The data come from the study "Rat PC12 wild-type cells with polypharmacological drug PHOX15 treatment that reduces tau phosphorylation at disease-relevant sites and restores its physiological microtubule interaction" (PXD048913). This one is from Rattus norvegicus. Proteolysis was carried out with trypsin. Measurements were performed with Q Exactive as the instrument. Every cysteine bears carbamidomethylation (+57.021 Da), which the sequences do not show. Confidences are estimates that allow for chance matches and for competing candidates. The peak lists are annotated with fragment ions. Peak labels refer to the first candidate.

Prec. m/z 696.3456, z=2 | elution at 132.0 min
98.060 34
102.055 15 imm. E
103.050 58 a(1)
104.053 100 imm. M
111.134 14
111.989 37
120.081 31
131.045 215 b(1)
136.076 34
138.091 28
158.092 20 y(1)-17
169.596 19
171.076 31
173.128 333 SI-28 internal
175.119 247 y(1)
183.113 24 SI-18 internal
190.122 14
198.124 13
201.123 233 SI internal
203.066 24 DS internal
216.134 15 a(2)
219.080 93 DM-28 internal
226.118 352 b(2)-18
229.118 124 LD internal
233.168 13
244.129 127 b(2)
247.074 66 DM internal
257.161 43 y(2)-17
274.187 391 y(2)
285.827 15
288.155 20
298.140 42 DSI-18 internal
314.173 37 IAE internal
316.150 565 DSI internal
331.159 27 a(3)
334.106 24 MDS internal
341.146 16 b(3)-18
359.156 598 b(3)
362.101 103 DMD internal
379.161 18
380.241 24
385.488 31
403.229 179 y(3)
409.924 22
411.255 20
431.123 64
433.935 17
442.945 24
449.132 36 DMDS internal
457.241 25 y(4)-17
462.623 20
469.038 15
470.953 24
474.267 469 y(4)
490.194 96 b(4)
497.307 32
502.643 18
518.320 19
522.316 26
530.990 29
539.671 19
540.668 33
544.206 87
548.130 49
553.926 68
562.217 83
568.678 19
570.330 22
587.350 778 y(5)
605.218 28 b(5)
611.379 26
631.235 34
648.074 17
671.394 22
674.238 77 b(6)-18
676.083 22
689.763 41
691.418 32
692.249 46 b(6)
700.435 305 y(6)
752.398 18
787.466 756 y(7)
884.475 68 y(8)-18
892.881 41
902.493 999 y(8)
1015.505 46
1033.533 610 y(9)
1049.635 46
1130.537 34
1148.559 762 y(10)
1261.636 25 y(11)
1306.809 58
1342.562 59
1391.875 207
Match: (carb)-SLDMDSIIAEVR
Estimated confidence: 90%
Other contenders: -
PTMs: carbamylation on the N-terminus
Mass error: +0.3 ppm
Cleavages seen: 11 of 11
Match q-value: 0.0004
Measured neutral mass: 1390.677 Da
Residues the ladder does not order: none